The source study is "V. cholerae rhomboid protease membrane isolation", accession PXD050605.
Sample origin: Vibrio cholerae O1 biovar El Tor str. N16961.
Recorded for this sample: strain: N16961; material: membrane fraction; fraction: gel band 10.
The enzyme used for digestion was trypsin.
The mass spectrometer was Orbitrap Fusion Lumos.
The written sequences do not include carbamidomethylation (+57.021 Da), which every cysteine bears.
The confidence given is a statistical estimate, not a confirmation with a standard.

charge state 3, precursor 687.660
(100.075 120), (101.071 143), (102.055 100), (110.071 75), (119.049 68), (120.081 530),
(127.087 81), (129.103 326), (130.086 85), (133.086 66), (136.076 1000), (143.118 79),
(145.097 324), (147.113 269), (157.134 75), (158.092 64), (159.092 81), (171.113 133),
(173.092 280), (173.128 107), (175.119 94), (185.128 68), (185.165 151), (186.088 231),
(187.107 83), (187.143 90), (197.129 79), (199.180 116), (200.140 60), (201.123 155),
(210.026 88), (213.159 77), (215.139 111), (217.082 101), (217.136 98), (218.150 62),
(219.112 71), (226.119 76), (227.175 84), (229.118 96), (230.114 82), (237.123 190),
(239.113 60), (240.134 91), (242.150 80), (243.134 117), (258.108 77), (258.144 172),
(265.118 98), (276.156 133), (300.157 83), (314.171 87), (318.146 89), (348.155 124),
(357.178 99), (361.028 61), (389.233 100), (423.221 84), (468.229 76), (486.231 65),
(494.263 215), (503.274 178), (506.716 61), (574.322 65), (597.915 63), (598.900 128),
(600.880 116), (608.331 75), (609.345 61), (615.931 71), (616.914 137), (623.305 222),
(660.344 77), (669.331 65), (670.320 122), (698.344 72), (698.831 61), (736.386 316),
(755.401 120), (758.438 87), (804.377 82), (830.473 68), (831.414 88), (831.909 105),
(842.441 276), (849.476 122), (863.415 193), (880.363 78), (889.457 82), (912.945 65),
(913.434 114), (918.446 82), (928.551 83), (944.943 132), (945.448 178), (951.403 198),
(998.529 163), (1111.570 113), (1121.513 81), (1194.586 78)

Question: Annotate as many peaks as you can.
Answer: y1+ +K (147.113); y2+ +E (276.156); y3+ +F (423.221); y4+ +A (494.263); y5+ +E (623.305); y6+ +I (736.386); y7+ +I (849.476); y9+ +DF (1111.570); y11++ +HM[Oxidation] (698.344); y14++ +TQT (863.415); y15++ +Y (944.943); b2+ +AT (173.092); y1-H2O+ (129.103); y1-NH3+ (130.086); y2-H2O+ (258.144); y13-NH3++ (804.377); y14-CH4SO++ (831.414); y15-CH4SO++ (912.945); b3-H2O+ (318.146); a2+ (145.097); internal IEA (314.171); internal EAF (348.155); Q immonium (101.071); E immonium (102.055); H immonium (110.071); F immonium (120.081); Y immonium (136.076); y14-CH4SO++ isotope (831.909); y15++ isotope (945.448)

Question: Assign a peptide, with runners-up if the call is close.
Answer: ATYTQTHM[Oxidation]DFIIEAFEK
Posterior probability: 0.99
Could also be: none in contention

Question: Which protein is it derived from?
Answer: Tryptophanase (tnaA, Q9KN05), residues 425 to 441.